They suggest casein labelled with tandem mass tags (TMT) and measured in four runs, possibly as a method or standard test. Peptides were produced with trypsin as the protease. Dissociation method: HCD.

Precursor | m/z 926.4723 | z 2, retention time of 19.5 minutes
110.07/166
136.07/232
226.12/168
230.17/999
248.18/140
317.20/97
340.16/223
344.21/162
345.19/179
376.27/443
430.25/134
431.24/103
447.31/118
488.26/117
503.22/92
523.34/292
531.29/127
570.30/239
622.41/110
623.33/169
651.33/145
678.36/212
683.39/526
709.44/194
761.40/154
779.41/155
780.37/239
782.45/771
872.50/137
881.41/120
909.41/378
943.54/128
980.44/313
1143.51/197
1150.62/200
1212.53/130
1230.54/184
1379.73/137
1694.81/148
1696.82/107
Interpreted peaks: [(376.27, "y1 +K[+229.1629]"), (523.34, "y2 +F"), (622.41, "y3 +V"), (709.44, "y4 +S"), (872.50, "y5 +Y"), (943.54, "y6 +A"), (317.20, "b1 +[+229.1629]-S"), (431.24, "b2 +N"), (488.26, "b3 +G"), (651.33, "b4 +Y"), (780.37, "b5 +E"), (909.41, "b6 +E"), (980.44, "b7 +A"), (1143.51, "b8 +Y"), (1230.54, "b9 +S"), (1212.53, "b9-H2O"), (623.33, "a4"), (881.41, "a6"), (136.07, "immonium Y"), (230.17, "tag ion")]
Plausible peptides:
#1 [+229.1629]-SNGYEEAYSVFK[+229.1629]: 0.99
PTMs: a TMT 6/10/11-plex tag on the N-terminus and a TMT 6/10/11-plex tag on K12 | Elemental formula: C79[13C]8H128N16[15N]2O26 | Share of listed intensity explained: 53% | Measured neutral mass: 1850.930 Da | Stretches of unproven order: none